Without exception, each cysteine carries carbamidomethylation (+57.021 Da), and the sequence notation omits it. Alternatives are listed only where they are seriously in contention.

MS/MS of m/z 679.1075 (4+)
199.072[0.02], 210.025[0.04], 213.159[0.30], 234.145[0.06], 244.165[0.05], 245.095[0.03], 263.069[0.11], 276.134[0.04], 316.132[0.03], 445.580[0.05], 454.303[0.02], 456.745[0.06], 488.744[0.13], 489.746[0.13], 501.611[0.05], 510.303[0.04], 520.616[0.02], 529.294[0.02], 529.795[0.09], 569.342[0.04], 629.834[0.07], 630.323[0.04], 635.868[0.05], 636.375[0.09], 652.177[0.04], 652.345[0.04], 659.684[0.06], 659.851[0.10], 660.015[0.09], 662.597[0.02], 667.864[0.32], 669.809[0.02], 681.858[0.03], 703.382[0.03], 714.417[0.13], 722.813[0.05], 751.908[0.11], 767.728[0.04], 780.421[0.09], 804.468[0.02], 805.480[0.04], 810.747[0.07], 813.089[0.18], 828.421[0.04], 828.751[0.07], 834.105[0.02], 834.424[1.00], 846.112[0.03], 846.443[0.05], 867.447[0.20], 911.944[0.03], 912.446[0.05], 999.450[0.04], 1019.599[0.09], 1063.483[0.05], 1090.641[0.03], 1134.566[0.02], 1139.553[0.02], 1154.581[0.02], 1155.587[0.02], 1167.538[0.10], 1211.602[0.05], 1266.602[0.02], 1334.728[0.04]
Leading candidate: IVAERPGTNS[+27.9949]TGPAPM[+15.9949]APPRAPGPLSK
P(correct): 15%
Could also be: IVAERPGT[+27.9949]NSTGPAPM[+15.9949]APPRAPGPLSK (10%); IVAERPGTNST[+27.9949]GPAPM[+15.9949]APPRAPGPLSK (10%)
The fragments leave the site open.
Observed mass: 2712.401 Da
Peak assignments, taking the likeliest candidate: 213.159 = b2, 234.145 = y2, 245.095 = PM[+15.9949] internal, 316.132 = APM[+15.9949] internal, 445.580 = y13^3, 501.611 = y15^3, 510.303 = y10^2, 520.616 = y16^3, 569.342 = b5, 635.868 = y13-CH4SO^2, 667.864 = y13^2, 703.382 = y14^2, 751.908 = y15^2, 767.728 = y23^3, 780.421 = y16^2, 810.747 = y24^3, 834.424 = y25^3, 867.447 = y26^3, 1019.599 = y10, 1090.641 = y11, 1154.581 = b11, 1155.587 = b11 M+1, 1211.602 = b12, 1334.728 = y13

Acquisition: The sample comes from Homo sapiens. Sample details: strain: HEK293T; material: cells; genotype: FLAG-KAP1 overexpression. Protein cleavage by trypsin. The peptide ions were fragmented by HCD; the mass spectrometer was Q Exactive.